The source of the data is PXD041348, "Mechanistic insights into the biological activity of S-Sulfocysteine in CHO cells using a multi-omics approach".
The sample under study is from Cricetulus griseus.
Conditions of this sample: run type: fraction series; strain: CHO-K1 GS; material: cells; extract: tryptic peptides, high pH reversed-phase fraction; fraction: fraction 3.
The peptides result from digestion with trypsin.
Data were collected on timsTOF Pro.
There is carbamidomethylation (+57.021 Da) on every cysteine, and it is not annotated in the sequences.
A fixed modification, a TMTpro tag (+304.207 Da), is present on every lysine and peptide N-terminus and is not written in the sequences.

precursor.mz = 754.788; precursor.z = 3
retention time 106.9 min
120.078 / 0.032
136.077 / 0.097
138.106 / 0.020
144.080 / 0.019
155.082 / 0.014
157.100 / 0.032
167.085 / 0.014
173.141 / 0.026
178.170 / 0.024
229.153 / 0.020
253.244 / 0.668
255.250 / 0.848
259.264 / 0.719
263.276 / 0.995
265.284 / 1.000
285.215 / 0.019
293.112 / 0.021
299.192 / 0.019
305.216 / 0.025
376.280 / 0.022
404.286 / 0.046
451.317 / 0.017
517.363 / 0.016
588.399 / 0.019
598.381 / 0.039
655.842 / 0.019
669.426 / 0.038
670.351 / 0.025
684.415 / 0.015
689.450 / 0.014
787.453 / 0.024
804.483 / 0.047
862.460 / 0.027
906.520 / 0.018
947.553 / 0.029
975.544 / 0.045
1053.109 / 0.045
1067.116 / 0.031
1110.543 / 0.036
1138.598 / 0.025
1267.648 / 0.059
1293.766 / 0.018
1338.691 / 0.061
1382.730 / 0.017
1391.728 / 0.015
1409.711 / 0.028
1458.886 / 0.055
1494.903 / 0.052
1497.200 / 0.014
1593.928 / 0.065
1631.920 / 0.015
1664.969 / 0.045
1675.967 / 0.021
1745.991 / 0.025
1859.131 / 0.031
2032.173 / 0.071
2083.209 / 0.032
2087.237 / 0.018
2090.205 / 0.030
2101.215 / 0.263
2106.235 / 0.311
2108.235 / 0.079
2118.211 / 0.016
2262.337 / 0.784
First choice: VIATDKEEVAFK
Confidence: 0.90
Could also be: -
Molecular formula: C85[13C]21H175N17[15N]6O29; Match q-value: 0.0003; Protein's organism: Cricetulus griseus
Fragment assignments:
| m/z | ion |
|---|---|
| 451.317 | y1 +K |
| 598.381 | y2 +F |
| 669.426 | y3 +A |
| 1458.886 | y7 |
| 787.453 | y8++ +D |
| 1745.991 | y10 +AT |
| 404.286 | b1 +V |
| 517.363 | b2 +I |
| 588.399 | b3 +A |
| 689.450 | b4 +T |
| 804.483 | b5 +D |
| 1593.928 | b9 |
| 1664.969 | b10 +A |
| 906.520 | b11++ +F |
| 2262.337 | precursor |
| 120.078 | imm F |
| 305.216 | intact tag |